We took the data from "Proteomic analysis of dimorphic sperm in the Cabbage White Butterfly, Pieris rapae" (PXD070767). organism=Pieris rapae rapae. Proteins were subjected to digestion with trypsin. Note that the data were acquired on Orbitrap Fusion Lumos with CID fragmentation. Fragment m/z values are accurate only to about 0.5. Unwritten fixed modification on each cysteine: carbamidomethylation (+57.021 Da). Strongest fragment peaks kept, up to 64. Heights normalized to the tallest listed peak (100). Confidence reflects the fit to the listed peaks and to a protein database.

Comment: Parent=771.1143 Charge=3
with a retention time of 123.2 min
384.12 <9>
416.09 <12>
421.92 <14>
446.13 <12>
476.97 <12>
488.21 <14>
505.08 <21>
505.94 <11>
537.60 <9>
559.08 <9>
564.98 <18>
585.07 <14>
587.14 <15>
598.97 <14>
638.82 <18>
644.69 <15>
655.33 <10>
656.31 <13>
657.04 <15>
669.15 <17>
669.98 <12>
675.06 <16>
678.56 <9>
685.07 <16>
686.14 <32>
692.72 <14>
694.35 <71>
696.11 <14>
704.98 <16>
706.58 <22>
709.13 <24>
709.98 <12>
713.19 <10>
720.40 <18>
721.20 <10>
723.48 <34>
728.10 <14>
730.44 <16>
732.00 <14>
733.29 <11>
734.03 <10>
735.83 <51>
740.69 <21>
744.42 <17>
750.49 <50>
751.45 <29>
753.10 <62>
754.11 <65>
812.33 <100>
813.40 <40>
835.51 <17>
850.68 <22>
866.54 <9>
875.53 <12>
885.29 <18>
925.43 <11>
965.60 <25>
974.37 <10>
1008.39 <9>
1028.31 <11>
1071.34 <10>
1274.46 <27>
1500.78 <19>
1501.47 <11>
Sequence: VAAATLVQGYVAELLPSVLAGLR [80%]
Measured neutral mass: 2310.321 Da
Labelled peaks:
384.12 <9> (none)
416.09 <12> (y4)
421.92 <14> (none)
446.13 <12> (none)
476.97 <12> (none)
488.21 <14> (none)
505.08 <21> (none)
505.94 <11> (none)
537.60 <9> (b11++)
559.08 <9> (none)
564.98 <18> (none)
585.07 <14> (none)
587.14 <15> (none)
598.97 <14> (none)
638.82 <18> (none)
644.69 <15> (none)
655.33 <10> (none)
656.31 <13> (none)
657.04 <15> (none)
669.15 <17> (y13++)
669.98 <12> (none)
675.06 <16> (none)
678.56 <9> (none)
685.07 <16> (none)
686.14 <32> (none)
692.72 <14> (none)
694.35 <71> (b14++)
696.11 <14> (none)
704.98 <16> (none)
706.58 <22> (none)
709.13 <24> (none)
709.98 <12> (none)
713.19 <10> (none)
720.40 <18> (none)
721.20 <10> (none)
723.48 <34> (none)
728.10 <14> (none)
730.44 <16> (none)
732.00 <14> (none)
733.29 <11> (none)
734.03 <10> (none)
735.83 <51> (none)
740.69 <21> (none)
744.42 <17> (none)
750.49 <50> (b15++)
751.45 <29> (none)
753.10 <62> (none)
754.11 <65> (b8)
812.33 <100> (y8)
813.40 <40> (y8 isotope)
835.51 <17> (none)
850.68 <22> (none)
866.54 <9> (none)
875.53 <12> (none)
885.29 <18> (none)
925.43 <11> (y9)
965.60 <25> (none)
974.37 <10> (b10)
1008.39 <9> (none)
1028.31 <11> (none)
1071.34 <10> (y21++)
1274.46 <27> (none)
1500.78 <19> (y14)
1501.47 <11> (none)